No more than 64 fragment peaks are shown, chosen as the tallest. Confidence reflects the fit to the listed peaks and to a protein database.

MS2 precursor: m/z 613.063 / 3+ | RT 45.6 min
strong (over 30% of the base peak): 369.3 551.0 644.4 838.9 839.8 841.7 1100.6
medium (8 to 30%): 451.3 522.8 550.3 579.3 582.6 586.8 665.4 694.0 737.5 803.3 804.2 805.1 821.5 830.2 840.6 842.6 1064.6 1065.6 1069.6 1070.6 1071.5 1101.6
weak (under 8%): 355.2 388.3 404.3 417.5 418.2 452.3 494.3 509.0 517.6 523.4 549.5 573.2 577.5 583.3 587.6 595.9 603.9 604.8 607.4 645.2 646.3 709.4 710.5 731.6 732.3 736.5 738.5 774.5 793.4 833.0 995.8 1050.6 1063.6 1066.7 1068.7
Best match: [TMTpro]-K[TMTpro]PPLQDVK[TMTpro] - firm
Modified residues: a TMTpro tag on the N-terminus, a TMTpro tag on K1 and a TMTpro tag on K8 | Molecular formula: C66[13C]21H148N14[15N]6O21 | Intensity explained: 39% | Backbone bonds with an ion: 5 of 7 | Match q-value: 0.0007 | Protein match: Transmembrane protein 201 (TMEM201, Q5SNT2) | Taxon: Homo sapiens | Neutral mass: 1836.167 Da | Stretches of unproven order: P2-L4
Matched peaks:
b1++: 369.3
y1+: 451.3
y1+ isotope: 452.3
b4++: 522.8
y2+: 550.3
y7++: 551.0
b5++: 586.8
b6++: 644.4
y3+: 665.4
b7++: 694.0
b1+: 737.5
b1+ isotope: 738.5
y4+: 793.4
y7+: 1100.6
y7+ isotope: 1101.6

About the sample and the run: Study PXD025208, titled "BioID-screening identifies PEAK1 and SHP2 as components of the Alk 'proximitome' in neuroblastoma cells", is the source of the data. Material from Homo sapiens was analysed. Sample details: strain: neuroblastoma cell line expressing inducible ALK-BirA*; material: cells; extract: streptavidin pull-down of biotinylated proteins. Proteins were digested with trypsin. Fragmentation by CID; spectra measured on Orbitrap Fusion Lumos. MS2 resolution: low (0.5 m/z tolerance).